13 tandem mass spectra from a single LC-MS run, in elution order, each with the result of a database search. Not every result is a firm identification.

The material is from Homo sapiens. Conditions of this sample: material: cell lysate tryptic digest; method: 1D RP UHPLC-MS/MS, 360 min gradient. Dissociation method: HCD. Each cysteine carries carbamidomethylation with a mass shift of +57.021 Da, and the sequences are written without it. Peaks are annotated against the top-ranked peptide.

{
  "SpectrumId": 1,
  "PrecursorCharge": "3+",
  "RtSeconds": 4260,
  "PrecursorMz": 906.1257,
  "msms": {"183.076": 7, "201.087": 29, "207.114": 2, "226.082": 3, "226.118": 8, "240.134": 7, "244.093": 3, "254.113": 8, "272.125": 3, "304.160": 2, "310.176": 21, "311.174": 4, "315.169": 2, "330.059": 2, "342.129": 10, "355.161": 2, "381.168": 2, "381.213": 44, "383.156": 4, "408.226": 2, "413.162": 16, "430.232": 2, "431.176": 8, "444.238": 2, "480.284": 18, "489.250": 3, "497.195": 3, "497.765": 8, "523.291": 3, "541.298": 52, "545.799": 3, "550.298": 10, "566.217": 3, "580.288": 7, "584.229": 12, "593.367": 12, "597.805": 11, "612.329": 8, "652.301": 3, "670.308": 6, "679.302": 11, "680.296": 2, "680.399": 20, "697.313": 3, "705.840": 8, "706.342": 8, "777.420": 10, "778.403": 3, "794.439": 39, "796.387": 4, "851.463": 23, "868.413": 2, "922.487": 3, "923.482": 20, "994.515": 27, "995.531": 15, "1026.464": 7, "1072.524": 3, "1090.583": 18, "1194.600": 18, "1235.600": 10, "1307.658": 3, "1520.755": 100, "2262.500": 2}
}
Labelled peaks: 310.18 is y2; 381.21 is y3; 480.28 is y4; 593.37 is y5; 680.40 is y6; 794.44 is y7; 923.48 is y8; 994.52 is y9; 497.77 is y9(2+); 1194.60 is y11; 597.81 is y11(2+); 777.42 is y7-NH3; 489.25 is y9-NH3(2+); 254.11 is int(EAA-H2O); 272.13 is int(EAA); 315.17 is int(NSL)
Assignment: RYLAEFATGNDRKEAAENSLVAYK - 90%

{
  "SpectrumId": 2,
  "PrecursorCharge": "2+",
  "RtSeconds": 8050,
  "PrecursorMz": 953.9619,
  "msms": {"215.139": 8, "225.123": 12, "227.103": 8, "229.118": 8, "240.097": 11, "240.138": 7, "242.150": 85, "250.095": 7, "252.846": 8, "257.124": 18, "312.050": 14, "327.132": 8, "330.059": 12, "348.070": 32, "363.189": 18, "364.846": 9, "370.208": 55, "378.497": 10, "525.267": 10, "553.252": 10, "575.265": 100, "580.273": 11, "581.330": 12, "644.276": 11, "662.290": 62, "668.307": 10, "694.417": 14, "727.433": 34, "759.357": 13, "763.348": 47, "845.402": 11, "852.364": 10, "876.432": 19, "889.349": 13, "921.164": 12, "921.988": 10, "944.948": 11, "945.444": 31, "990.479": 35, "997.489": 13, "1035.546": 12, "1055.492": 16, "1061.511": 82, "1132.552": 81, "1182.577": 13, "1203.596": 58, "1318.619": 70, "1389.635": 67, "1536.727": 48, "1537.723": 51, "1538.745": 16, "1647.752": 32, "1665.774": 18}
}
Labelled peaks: 363.19 is y3; 575.27 is y5; 662.29 is y6; 763.35 is y7; 876.43 is y8; 990.48 is y9; 1061.51 is y10; 1132.55 is y11; 1203.60 is y12; 1318.62 is y13; 1389.64 is y14; 1536.73 is y15; 242.15 is b2; 370.21 is b3; 845.40 is b8; 644.28 is y6-H2O; 1647.75 is y16-NH3; 225.12 is b2-NH3; 944.95 is prec-NH3(2+); 215.14 is int(LT); 257.12 is int(QQ); 945.44 is prec-NH3(2+) iso1; 1537.72 is y15 iso1
Assignment: IQQFADAAANLTSPDSEK isolated at M+1 - 90%

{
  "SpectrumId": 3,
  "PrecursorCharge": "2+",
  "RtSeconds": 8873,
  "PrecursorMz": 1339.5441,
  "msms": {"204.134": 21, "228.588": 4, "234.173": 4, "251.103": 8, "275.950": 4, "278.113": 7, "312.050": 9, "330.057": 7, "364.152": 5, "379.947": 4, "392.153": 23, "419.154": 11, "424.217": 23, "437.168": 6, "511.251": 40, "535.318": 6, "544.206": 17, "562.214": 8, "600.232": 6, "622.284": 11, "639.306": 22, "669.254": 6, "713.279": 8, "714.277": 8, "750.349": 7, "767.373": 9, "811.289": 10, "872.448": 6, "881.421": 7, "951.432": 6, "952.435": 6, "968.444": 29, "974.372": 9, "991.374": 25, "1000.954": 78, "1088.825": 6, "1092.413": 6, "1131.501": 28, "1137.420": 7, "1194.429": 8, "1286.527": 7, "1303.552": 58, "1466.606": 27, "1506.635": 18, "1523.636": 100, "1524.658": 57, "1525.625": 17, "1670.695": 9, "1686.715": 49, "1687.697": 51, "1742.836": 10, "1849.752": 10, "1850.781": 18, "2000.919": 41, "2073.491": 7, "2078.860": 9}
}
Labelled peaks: 204.13 is y2; 424.22 is y4; 511.25 is y5; 639.31 is y6; 767.37 is y7; 881.42 is y8; 968.44 is y9; 1131.50 is y10; 1303.55 is y12; 1466.61 is y13; 1523.64 is y14; 1686.72 is y15; 1849.75 is y16; 437.17 is b4; 600.23 is b5; 714.28 is b6; 991.37 is b8; 622.28 is y6-NH3; 750.35 is y7-NH3; 951.43 is y9-NH3; 1286.53 is y12-NH3; 1506.64 is y14-NH3; 419.15 is b4-H2O; 811.29 is b7-NH3; 1137.42 is b9-NH3; 1194.43 is b10-NH3; 251.10 is a2; 278.11 is int(YN); 952.44 is y9-NH3 iso1
Assignment: DYTGYNNYYGYGDYSNQQSGYGK isolated at M+1 - 90%

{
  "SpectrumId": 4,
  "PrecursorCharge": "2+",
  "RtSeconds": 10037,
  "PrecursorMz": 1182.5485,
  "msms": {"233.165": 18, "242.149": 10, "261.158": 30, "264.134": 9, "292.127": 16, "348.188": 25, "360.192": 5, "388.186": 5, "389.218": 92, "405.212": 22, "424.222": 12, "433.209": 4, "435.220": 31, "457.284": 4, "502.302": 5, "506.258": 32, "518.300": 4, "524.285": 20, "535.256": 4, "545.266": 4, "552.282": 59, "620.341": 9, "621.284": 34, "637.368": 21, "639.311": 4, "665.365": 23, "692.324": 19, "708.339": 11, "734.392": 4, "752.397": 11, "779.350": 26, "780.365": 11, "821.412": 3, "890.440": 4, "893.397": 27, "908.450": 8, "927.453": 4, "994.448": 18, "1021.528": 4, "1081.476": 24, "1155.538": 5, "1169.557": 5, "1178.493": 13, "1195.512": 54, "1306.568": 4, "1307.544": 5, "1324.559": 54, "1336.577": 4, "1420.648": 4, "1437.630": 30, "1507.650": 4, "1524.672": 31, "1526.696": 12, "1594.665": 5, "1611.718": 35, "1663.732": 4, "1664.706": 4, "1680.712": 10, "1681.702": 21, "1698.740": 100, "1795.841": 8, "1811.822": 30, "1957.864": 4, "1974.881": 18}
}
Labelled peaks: 348.19 is y3; 435.22 is y4; 506.26 is y5; 621.28 is y6; 692.32 is y7; 779.35 is y8; 893.40 is y9; 994.45 is y10; 1081.48 is y11; 1195.51 is y12; 1324.56 is y13; 1437.63 is y14; 1524.67 is y15; 1611.72 is y16; 1698.74 is y17; 1811.82 is y18; 1974.88 is y19; 261.16 is b2; 389.22 is b3; 552.28 is b4; 665.37 is b5; 752.40 is b6; 1178.49 is y12-NH3; 1307.54 is y13-NH3; 1507.65 is y15-NH3; 1594.67 is y16-NH3; 1680.71 is y17-H2O; 1681.70 is y17-NH3; 1957.86 is y19-NH3; 535.26 is b4-NH3; 734.39 is b6-H2O; 821.41 is b7-H2O; 908.45 is b8-H2O; 1021.53 is b9-H2O; 233.17 is a2; 524.29 is a4; 637.37 is a5; 242.15 is int(LQ); 264.13 is int(QY-CO); 292.13 is int(QY); 405.21 is int(LQY); 518.30 is int(LQYI)
Assignment: FLQYISSSLENSTNSADASSNK isolated at M+1 - 90%

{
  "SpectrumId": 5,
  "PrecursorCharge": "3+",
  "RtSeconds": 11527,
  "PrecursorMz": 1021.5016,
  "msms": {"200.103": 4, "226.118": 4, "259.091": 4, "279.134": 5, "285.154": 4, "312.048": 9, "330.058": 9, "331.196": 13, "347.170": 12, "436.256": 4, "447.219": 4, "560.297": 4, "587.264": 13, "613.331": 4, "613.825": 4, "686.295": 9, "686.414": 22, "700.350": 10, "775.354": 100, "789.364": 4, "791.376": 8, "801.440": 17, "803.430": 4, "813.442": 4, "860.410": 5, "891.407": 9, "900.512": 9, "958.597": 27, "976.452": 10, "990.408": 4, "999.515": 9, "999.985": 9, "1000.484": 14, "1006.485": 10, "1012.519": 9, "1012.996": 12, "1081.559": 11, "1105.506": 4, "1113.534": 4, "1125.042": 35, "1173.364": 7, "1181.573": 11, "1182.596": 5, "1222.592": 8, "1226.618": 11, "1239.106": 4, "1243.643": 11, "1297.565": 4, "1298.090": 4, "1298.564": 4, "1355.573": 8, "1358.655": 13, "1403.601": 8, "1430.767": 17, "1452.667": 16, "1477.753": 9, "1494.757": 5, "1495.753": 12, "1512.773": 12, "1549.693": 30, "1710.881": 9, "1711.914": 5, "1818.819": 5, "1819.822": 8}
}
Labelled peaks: 447.22 is y4; 560.30 is y5; 976.45 is y9; 1105.51 is y10; 1355.57 is y12; 1452.67 is y13; 1549.69 is y14; 775.35 is y14(2+); 1818.82 is y17; 200.10 is b2; 347.17 is b3; 1243.64 is b11; 1512.77 is b14; 791.38 is b7-NH3; 1113.53 is b10-NH3; 1226.62 is b11-NH3; 613.33 is b11-H2O(2+); 613.83 is b11-NH3(2+); 1494.76 is b14-H2O; 1495.75 is b14-NH3; 436.26 is int(PPQI); 1819.82 is y17 iso1
Assignment: QAFPNIHPPQIPATPPSYESVDDINADK isolated at M+1 - 80%; else QAFPN(+0.98)IHPPQIPATPPSYESVDDINADK - 5%
A deamidated peptide is hard to tell from a heavier isotope of the unmodified one.

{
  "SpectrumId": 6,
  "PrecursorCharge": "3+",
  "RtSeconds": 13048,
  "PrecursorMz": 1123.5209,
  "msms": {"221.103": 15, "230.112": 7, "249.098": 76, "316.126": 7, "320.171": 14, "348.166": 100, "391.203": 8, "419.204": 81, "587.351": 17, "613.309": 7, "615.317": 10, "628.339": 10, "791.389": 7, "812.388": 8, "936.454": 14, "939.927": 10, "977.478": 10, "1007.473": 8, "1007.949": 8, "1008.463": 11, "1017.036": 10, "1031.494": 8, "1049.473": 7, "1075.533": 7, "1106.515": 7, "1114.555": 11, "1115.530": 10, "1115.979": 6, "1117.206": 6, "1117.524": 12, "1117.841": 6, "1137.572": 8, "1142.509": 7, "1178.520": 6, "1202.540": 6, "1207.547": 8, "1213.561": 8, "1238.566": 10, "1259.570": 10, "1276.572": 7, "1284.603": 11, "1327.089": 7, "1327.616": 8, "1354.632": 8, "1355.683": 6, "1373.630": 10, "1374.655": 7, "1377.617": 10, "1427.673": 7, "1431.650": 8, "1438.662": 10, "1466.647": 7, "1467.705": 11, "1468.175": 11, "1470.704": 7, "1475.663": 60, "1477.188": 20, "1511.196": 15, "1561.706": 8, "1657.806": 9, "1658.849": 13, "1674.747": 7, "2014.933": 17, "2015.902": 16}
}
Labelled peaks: 812.39 is y6; 1142.51 is y10; 1213.56 is y11; 1284.60 is y12; 1431.65 is y13; 1674.75 is y16; 2014.93 is y19; 1007.95 is y19(2+); 1327.09 is y24(2+); 1377.62 is y25(2+); 1475.66 is y27(2+); 1511.20 is y28(2+); 249.10 is b2; 348.17 is b3; 419.20 is b4; 615.32 is b6; 1031.49 is b10; 1354.63 is b12; 1468.18 is b28(2+); 316.13 is y2-NH3; 1466.65 is y27-H2O(2+); 221.10 is a2; 320.17 is a3; 391.20 is a4; 1117.52 is prec-H2O(3+); 1117.84 is prec-NH3(3+); 230.11 is int(TQ); 613.31 is int(PVTSVE)
Assignment: (-17.03)-QHVAPVTSVEWHPQDSGVFAASGADHQITQW - 90%

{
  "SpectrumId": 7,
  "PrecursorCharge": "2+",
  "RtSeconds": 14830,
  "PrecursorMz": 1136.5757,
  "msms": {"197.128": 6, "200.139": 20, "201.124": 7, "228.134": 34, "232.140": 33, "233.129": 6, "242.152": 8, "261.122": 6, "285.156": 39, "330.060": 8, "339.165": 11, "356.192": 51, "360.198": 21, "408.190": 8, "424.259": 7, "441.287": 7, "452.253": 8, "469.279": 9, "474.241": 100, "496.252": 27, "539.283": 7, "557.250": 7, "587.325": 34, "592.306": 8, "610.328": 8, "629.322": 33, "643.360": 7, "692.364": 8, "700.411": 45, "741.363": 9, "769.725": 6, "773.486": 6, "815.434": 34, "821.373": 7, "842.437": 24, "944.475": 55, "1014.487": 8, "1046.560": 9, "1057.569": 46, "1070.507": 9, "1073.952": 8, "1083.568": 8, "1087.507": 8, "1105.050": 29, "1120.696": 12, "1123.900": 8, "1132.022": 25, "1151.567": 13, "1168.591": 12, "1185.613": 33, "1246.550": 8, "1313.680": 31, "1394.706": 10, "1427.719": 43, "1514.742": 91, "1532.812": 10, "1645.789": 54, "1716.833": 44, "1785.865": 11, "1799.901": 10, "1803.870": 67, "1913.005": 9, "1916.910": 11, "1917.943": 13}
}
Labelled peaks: 232.14 is y2; 360.20 is y3; 474.24 is y4; 587.33 is y5; 700.41 is y6; 815.43 is y7; 944.48 is y8; 1057.57 is y9; 1185.61 is y10; 1313.68 is y11; 1427.72 is y12; 1514.74 is y13; 1645.79 is y14; 1716.83 is y15; 1803.87 is y16; 228.13 is b2; 285.16 is b3; 356.19 is b4; 469.28 is b5; 1087.51 is b11; 1168.59 is y10-NH3; 1785.87 is y16-H2O; 1014.49 is y19-NH3(2+); 339.17 is b4-NH3; 452.25 is b5-NH3; 539.28 is b6-NH3; 610.33 is b7-NH3; 741.36 is b8-NH3; 1070.51 is b11-NH3; 200.14 is a2; 201.12 is int(LS)
Assignment: NLGALSAMSNQQLEDLINQGR - 99%

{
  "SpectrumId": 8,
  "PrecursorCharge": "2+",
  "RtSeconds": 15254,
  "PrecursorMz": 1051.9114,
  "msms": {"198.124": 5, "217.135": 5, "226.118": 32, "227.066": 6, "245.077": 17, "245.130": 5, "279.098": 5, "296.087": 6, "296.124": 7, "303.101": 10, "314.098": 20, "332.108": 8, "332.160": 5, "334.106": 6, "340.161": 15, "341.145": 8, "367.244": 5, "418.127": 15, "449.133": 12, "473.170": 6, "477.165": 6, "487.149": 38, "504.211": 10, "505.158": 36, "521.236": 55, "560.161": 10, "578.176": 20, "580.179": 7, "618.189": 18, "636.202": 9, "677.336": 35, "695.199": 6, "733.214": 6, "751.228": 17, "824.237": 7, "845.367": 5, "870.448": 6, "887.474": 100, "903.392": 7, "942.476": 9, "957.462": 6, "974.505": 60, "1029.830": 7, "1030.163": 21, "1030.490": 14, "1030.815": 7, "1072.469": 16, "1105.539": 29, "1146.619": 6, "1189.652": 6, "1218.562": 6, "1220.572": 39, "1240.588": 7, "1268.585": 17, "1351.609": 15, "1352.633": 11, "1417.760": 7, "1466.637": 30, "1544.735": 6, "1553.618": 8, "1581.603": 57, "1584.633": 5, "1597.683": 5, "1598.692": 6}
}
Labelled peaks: 296.12 is y2; 521.24 is y4; 677.34 is y5; 887.47 is y7; 974.51 is y8; 1105.54 is y9; 1220.57 is y10; 1351.61 is y11; 1466.64 is y12; 1597.68 is y13; 279.10 is y2-NH3; 504.21 is y4-NH3; 870.45 is y7-NH3; 198.12 is int(PQ-CO); 226.12 is int(PQ); 227.07 is int(ED-H2O); 245.08 is int(ED); 314.10 is int(EDS-H2O); 332.11 is int(EDS); 334.11 is int(DSM); 340.16 is int(PQN); 367.24 is int(PLR); 449.13 is int(DSMD); 1598.69 is y13 iso1
Assignment: (+43.01)-MEDSMDMDMSPLRPQNY - 99%

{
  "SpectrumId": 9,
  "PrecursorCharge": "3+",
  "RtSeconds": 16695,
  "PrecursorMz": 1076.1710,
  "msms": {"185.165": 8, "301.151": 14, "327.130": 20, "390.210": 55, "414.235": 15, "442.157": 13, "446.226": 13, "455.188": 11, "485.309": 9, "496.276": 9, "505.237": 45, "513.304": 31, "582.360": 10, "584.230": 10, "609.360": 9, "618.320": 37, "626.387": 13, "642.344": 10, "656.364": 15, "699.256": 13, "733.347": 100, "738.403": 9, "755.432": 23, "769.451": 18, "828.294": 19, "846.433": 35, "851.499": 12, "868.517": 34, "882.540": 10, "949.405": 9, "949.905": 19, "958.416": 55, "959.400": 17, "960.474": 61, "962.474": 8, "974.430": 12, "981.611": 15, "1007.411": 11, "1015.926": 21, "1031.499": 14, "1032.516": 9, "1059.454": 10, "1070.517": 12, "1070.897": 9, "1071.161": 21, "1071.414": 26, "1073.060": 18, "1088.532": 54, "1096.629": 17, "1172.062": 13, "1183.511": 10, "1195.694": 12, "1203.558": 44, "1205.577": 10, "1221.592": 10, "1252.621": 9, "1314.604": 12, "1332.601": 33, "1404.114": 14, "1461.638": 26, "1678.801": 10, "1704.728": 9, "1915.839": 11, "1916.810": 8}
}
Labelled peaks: 390.21 is y3; 505.24 is y4; 618.32 is y5; 733.35 is y6; 846.43 is y7; 960.47 is y8; 1088.53 is y10; 1203.56 is y11; 1332.60 is y12; 1461.64 is y13; 1704.73 is y15; 1915.84 is y17; 958.42 is y17(2+); 1015.93 is y18(2+); 414.24 is b4; 513.30 is b5; 626.39 is b6; 755.43 is b7; 868.52 is b8; 1096.63 is b10; 1195.69 is b11; 301.15 is y5-NH3(2+); 1070.52 is y10-H2O; 949.41 is y17-H2O(2+); 949.91 is y17-NH3(2+); 1007.41 is y18-NH3(2+); 496.28 is b5-NH3; 609.36 is b6-NH3; 738.40 is b7-NH3; 185.17 is a2; 485.31 is a5; 327.13 is int(DPN); 442.16 is int(DPND); 455.19 is int(PNDQ); 584.23 is int(PNDQE)
Assignment: LVSNVIELLDVDPNDQEEDGANIDLDSQR isolated at M+1 - 90%

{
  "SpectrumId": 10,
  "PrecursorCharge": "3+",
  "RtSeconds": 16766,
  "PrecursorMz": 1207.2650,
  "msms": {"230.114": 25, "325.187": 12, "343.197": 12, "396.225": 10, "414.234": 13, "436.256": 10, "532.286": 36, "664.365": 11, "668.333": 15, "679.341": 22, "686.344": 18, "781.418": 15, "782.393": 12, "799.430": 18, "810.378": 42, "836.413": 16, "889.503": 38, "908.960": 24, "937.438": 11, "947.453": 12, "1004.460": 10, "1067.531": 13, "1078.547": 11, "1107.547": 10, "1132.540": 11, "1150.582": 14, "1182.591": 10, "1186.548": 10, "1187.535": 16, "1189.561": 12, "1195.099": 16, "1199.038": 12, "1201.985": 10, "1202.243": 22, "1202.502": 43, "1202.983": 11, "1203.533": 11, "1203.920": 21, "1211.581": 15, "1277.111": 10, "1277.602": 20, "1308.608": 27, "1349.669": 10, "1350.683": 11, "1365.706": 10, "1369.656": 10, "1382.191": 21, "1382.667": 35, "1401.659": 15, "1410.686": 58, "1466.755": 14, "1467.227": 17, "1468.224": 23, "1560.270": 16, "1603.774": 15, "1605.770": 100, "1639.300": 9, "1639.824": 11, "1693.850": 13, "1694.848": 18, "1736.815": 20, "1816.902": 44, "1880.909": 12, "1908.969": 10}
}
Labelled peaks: 436.26 is y4; 664.37 is y6; 836.41 is y8; 1078.55 is y10; 1349.67 is y13; 1816.90 is y18; 908.96 is y18(2+); 1067.53 is y21(2+); 1211.58 is y23(2+); 1277.11 is y24(2+); 1382.19 is y26(2+); 1410.69 is y27(2+); 1467.23 is y28(2+); 230.11 is b3; 343.20 is b4; 414.23 is b5; 686.34 is b8; 799.43 is b9; 325.19 is b4-H2O; 396.23 is b5-H2O; 668.33 is b8-H2O; 781.42 is b9-H2O; 782.39 is b9-NH3; 1277.60 is y24(2+) iso1; 1350.68 is y13 iso1
Assignment: SAALASGQLGPLMCQFGLPAEAVEAANKGDVEAFAK isolated at M+1 - 75%; else SAALASGQLGPLMCQ(+0.98)FGLPAEAVEAANKGDVEAFAK - 10%
A deamidated peptide is hard to tell from a heavier isotope of the unmodified one.
Likely interfering peptide: LADELHMPSLPEMMFGDNVLR [z=2] - 679.34 is b6; 810.38 is b7; 1107.55 is b10; 1308.61 is y11; 1605.77 is y14; 1736.82 is y15

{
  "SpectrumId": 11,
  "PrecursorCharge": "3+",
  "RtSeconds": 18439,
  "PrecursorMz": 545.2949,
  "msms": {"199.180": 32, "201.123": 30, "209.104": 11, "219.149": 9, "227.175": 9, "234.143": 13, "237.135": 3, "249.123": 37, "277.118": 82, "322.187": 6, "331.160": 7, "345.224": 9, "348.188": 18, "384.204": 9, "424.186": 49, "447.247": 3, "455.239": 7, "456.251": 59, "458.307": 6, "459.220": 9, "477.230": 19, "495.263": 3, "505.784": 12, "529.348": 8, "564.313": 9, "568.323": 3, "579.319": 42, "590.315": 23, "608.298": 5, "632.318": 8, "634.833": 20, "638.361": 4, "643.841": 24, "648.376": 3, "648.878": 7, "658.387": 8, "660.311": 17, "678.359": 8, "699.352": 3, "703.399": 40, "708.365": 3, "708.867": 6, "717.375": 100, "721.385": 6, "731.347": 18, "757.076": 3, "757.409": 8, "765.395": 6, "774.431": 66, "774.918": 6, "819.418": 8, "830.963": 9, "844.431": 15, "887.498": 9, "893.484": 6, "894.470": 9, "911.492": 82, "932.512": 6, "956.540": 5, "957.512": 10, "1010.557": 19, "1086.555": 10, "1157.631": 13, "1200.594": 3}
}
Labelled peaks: 234.14 is y2; 590.32 is y5; 703.40 is y6; 774.43 is y7; 911.49 is y8; 456.25 is y8(2+); 1010.56 is y9; 505.78 is y9(2+); 717.38 is y12(2+); 201.12 is b2; 348.19 is b3; 477.23 is b4; 1157.63 is b10; 579.32 is b10(2+); 643.84 is b11(2+); 331.16 is y3-NH3; 757.41 is y7-NH3; 893.48 is y8-H2O; 894.47 is y8-NH3; 447.25 is y8-H2O(2+); 708.37 is y12-H2O(2+); 708.87 is y12-NH3(2+); 765.40 is y13-NH3(2+); 459.22 is b4-H2O; 634.83 is b11-H2O(2+); 199.18 is int(LL-CO); 209.10 is int(HA); 227.18 is int(LL); 237.14 is int(VH); 249.12 is int(FE-CO); 277.12 is int(FE); 322.19 is int(HAL); 384.20 is int(FVH); 424.19 is int(FEF); 455.24 is int(FVHA)
Assignment: SIFEFVHALLENSK - 99%

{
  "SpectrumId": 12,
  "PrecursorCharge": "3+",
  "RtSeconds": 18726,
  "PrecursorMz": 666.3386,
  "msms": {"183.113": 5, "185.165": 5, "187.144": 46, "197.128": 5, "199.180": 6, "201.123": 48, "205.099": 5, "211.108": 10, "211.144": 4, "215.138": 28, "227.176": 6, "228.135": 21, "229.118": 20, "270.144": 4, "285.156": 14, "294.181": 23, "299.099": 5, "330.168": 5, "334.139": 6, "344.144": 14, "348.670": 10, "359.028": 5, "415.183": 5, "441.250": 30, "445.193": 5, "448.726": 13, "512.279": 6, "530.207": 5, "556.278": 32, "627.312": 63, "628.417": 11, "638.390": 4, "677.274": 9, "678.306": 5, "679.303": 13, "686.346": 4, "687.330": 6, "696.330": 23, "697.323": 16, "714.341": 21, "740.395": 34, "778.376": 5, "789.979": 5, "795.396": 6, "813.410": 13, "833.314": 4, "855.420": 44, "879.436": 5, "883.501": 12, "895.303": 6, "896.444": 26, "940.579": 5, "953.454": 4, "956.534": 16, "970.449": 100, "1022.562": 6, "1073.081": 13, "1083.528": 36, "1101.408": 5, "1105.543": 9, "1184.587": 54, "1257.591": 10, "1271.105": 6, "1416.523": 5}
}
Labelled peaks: 294.18 is y2; 441.25 is y3; 556.28 is y4; 740.40 is y6; 855.42 is y7; 970.45 is y8; 1083.53 is y9; 1184.59 is y10; 228.14 is b2; 285.16 is b3; 512.28 is b5; 627.31 is b6; 714.34 is b7; 813.41 is b8; 1257.59 is b12; 211.11 is b2-NH3; 696.33 is b7-H2O; 697.32 is b7-NH3; 795.40 is b8-H2O; 896.44 is b9-H2O; 686.35 is a7; 183.11 is int(VT-H2O); 187.14 is int(TL-CO); 197.13 is int(TL-H2O); 201.12 is int(VT); 215.14 is int(TL); 229.12 is int(LD); 330.17 is int(TLD); 334.14 is int(ADF); 344.14 is int(LDD); 415.18 is int(DDLA); 445.19 is int(TLDD)
Assignment: VQGLNDSVTLDDLADFFK - 99%

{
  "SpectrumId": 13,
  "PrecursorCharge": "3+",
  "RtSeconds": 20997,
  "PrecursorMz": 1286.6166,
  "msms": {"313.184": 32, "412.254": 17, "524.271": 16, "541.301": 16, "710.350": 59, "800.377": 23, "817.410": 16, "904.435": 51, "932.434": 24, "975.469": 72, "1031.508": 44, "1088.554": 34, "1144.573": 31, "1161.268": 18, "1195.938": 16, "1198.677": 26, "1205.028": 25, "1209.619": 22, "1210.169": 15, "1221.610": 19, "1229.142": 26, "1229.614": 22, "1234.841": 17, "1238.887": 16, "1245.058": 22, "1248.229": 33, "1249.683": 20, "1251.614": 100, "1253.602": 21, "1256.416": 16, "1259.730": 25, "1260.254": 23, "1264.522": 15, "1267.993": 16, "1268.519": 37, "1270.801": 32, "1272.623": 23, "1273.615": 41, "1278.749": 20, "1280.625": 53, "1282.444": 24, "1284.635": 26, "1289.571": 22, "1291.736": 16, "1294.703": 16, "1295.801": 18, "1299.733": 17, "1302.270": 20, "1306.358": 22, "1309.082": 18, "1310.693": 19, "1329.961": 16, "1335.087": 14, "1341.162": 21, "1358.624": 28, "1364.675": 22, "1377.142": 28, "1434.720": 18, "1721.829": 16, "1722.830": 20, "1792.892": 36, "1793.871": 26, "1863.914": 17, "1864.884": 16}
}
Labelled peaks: 710.35 is y6; 904.44 is y8; 975.47 is y9; 1088.55 is y10; 1251.61 is y11; 1364.68 is y12; 1721.83 is y15; 1792.89 is y16; 1863.91 is y17; 1864.88 is y34(2+); 313.18 is b3; 412.25 is b4; 541.30 is b5; 817.41 is b7; 932.43 is b8; 1031.51 is b9; 1144.57 is b10; 1272.62 is b12; 524.27 is b5-NH3; 800.38 is b7-NH3; 1722.83 is b32-H2O(2+); 1280.63 is prec-NH3(3+)
Assignment: QALVEFEDVLGACNAVNYAADNQIYIAGHPAFVNY isolated at M+1 - 45%; else QALVEFEDVLGACN(+0.98)AVNYAADNQIYIAGHPAFVNY - 15%; else QALVEFEDVLGACNAVNYAADN(+0.98)QIYIAGHPAFVNY - 10%; else QALVEFEDVLGACNAVN(+0.98)YAADNQIYIAGHPAFVNY - 10%